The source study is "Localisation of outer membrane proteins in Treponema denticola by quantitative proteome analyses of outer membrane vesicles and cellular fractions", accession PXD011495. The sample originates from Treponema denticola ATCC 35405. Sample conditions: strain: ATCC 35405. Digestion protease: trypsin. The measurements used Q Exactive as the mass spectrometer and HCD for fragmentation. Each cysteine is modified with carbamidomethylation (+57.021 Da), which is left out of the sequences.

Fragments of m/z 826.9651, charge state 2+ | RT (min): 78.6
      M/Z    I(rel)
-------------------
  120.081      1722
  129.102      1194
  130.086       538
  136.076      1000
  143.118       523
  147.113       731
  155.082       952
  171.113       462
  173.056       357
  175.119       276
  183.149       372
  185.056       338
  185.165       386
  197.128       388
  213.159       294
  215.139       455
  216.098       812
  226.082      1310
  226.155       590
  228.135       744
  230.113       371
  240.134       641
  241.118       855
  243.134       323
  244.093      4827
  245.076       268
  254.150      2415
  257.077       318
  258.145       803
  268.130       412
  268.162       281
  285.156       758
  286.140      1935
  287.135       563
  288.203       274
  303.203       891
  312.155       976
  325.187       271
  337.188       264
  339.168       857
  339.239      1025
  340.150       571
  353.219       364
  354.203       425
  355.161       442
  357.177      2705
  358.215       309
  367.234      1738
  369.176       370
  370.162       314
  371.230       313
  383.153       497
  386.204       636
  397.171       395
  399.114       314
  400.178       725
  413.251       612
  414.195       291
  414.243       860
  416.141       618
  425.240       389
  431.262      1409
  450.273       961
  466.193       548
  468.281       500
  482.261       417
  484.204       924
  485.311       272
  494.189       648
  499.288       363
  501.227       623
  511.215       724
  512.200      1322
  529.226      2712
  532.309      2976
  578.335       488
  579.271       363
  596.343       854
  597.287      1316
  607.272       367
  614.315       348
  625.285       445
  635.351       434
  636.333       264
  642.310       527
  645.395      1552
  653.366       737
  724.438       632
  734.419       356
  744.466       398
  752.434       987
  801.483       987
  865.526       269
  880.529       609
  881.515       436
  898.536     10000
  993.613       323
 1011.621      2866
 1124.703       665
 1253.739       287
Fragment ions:
- 147.113: y1
- 303.203: y3
- 431.262: y4
- 532.309: y5
- 645.395: y6
- 744.466: y7
- 801.483: y8
- 898.536: y9
- 1011.621: y10
- 1124.703: y11
- 1253.739: y12
- 173.056: b2
- 286.140: b3
- 400.178: b4
- 529.226: b5
- 642.310: b6
- 129.102: y1-H2O
- 130.086: y1-NH3
- 413.251: y4-H2O
- 880.529: y9-H2O
- 881.515: y9-NH3
- 993.613: y10-H2O
- 268.130: b3-H2O
- 383.153: b4-NH3
- 511.215: b5-H2O
- 512.200: b5-NH3
- 625.285: b6-NH3
- 258.145: a3
- 501.227: a5
- 614.315: a6
- 143.118: internal GI-CO
- 155.082: internal PG
- 171.113: internal GI
- 185.165: internal VL-CO
- 197.128: internal LT-H2O
- 213.159: internal VL
- 215.139: internal LT
- 216.098: internal NE-CO
- 226.082: internal NE-H2O
- 228.135: internal IN
- 230.113: internal TQ
- 243.134: internal EI
- 244.093: internal NE
- 254.150: internal PGV
- 285.156: internal GIN
- 287.135: internal TQG
- 339.168: internal INE-H2O
- 357.177: internal INE
- 367.234: internal LPGV
- 371.230: internal GVLT
- 386.204: internal TQGV
- 468.281: internal PGVLT
- 596.343: internal PGVLTQ
Suggested sequence: DGINEILPGVLTQGVK (confidence 99%)
Modifications: none | Monoisotopic mass: 1651.9145 Da | Mass error: +0.7 ppm | Intensity explained: 71% | Cleavages seen: 13 of 15 | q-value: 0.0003 | From protein: Peptidase, M20/M25/M40 family (TDE_0816, Q73PI3) | Order not shown by the fragments: D1-G2, G14-V15